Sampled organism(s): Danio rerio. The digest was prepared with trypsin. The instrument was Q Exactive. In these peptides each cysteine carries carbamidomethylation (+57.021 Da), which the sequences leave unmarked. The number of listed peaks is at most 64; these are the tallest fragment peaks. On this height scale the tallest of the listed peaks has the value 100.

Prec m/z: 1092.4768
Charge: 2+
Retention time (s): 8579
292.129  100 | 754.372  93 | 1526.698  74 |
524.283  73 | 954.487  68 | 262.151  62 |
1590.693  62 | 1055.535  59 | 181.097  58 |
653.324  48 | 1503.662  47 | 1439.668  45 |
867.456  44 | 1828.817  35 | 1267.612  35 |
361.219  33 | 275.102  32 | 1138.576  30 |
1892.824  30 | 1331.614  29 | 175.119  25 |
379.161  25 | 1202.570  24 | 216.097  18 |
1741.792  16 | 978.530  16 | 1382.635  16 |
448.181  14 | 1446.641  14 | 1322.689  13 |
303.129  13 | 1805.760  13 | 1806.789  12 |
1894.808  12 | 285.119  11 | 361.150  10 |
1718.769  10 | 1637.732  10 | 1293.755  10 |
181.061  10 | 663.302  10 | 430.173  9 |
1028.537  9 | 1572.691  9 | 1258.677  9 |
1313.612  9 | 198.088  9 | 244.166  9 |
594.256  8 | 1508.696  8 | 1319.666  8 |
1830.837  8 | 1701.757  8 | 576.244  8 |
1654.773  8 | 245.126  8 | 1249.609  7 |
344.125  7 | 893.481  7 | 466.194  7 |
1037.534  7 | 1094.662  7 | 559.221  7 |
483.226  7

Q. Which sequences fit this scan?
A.
1) YQSSQSGDEM[+15.9949]TSLTEYVSR (99%)

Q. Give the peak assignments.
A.
- y1, 175.119
- internal QS-H2O, 198.088
- internal QS, 216.097
- y2-NH3, 245.126
- y2, 262.151
- b2-NH3, 275.102
- internal QSS-H2O, 285.119
- b2, 292.129
- internal QSS, 303.129
- b3-H2O, 361.150
- y3, 361.219
- b3, 379.161
- b4-H2O, 448.181
- b4, 466.194
- y4, 524.283
- b5-H2O, 576.244
- b5, 594.256
- y5, 653.324
- y6, 754.372
- y7, 867.456
- y8, 954.487
- y9-H2O, 1037.534
- y9, 1055.535
- y10-CH4SO, 1138.576
- y10, 1202.570
- y11-CH4SO, 1267.612
- y11-H2O, 1313.612
- y11, 1331.614
- y12-CH4SO, 1382.635
- y13-CH4SO, 1439.668
- y12, 1446.641
- y13, 1503.662
- y14-CH4SO, 1526.698
- y14-H2O, 1572.691
- y14, 1590.693
- y16-CH4SO, 1741.792
- y17-CH4SO, 1828.817
- y17, 1892.824

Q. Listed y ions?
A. y1, y2, y3, y4, y5, y6, y7, y8, y9, y10, y11, y12, y13, y14 and y17.

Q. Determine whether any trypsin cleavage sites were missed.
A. No missed sites.